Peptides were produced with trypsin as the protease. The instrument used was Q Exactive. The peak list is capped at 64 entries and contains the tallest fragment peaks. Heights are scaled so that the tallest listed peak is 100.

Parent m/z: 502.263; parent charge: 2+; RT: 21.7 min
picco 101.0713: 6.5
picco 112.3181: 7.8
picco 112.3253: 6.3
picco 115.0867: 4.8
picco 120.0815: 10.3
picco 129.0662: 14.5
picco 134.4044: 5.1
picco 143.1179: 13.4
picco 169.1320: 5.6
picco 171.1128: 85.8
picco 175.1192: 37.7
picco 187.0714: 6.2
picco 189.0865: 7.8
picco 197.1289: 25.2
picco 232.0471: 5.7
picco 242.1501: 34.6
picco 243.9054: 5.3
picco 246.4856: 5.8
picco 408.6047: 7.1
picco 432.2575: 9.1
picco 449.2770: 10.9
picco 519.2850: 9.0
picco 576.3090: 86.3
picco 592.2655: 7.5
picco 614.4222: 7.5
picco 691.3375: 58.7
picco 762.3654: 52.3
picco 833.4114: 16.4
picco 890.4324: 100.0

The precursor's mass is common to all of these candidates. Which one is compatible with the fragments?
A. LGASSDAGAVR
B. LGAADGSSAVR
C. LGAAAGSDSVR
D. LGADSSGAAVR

Option B.

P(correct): 99%
Fragment assignments: 175.1192 y1, 432.2575 y4, 519.2850 y5, 576.3090 y6, 691.3375 y7, 833.4114 y9, 890.4324 y10, 171.1128 b2, 242.1501 b3, 143.1179 a2, 101.0713 int. GA-CO, 129.0662 int. GA, 187.0714 int. AD